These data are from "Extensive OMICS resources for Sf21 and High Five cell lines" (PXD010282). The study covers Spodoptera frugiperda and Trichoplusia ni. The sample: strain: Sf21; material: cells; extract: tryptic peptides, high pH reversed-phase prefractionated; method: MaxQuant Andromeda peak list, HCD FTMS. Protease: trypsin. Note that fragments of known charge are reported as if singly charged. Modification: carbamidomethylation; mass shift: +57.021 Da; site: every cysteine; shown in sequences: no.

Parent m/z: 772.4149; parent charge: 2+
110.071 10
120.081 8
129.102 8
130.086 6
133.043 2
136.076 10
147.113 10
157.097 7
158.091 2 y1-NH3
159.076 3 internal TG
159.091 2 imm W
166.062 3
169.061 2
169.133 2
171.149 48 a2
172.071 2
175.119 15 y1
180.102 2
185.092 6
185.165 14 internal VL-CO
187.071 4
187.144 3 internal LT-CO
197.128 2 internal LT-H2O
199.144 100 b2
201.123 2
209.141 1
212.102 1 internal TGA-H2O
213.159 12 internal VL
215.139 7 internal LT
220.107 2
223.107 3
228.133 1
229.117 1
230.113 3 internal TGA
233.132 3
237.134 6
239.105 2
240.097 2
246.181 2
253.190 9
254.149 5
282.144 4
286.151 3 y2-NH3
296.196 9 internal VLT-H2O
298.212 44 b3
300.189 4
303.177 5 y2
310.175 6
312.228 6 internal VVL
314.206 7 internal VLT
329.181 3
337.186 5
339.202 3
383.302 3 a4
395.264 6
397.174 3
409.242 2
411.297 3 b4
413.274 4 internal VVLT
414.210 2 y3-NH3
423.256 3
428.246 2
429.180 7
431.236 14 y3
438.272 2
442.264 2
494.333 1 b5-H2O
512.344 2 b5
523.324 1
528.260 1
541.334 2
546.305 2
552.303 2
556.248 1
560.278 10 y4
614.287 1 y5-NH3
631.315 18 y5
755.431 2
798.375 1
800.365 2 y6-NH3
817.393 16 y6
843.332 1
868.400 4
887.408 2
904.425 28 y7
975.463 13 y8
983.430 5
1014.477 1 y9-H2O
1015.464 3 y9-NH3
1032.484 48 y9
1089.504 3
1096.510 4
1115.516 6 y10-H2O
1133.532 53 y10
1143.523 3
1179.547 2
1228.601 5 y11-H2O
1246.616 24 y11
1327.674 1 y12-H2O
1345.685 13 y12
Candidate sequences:
#1 VVVLTGASWAEQQR (0.99)
Modifications: none; Chemical formula: C68H110N20O21; Share of listed intensity explained: 73%; Bond coverage: 12 of 13; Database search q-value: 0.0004; Organism: Spodoptera frugiperda; Neutral mass: 1542.815 Da